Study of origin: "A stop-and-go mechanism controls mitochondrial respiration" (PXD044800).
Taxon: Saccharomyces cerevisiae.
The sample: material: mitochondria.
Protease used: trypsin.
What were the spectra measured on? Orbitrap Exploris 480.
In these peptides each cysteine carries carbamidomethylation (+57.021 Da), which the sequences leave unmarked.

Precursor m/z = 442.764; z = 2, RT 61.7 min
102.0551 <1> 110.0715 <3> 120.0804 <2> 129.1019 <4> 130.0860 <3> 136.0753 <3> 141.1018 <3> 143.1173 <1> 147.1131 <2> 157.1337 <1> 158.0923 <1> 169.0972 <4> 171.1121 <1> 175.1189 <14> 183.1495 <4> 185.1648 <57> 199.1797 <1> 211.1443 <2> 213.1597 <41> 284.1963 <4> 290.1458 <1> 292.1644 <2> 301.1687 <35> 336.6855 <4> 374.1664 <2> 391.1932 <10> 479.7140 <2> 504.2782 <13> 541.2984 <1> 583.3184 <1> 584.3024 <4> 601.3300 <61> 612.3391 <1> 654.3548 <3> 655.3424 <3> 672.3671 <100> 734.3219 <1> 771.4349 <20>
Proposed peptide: IVAPLTDR (0.99)
Modified residues: none
Bond coverage: 7 of 7
From protein: Protein YOP1 (YOP1, Q12402)
Position in protein: 143-150
Species: Saccharomyces cerevisiae
Measured neutral mass: 883.513 Da
Residues whose order the peaks leave open: none
Peak identities: y6 = 672.37, y5 = 601.33, a2 = 185.16, b2 = 213.16, y5^2+ = 301.17, y7 = 771.43, y1 = 175.12, y4 = 504.28, y3 = 391.19, b3 = 284.20, y6^2+ = 336.69, internal-AP = 169.10, internal-PL-28 = 183.15, y5-17 = 584.30, internal-AP-28 = 141.10, y6-17 = 655.34, y6-18 = 654.35, internal-PL = 211.14, y5-18^2+ = 292.16, y3-17 = 374.17, internal-VA = 171.11, y5-18 = 583.32, y1-17 = 158.09, internal-VA-28 = 143.12, y2 = 290.15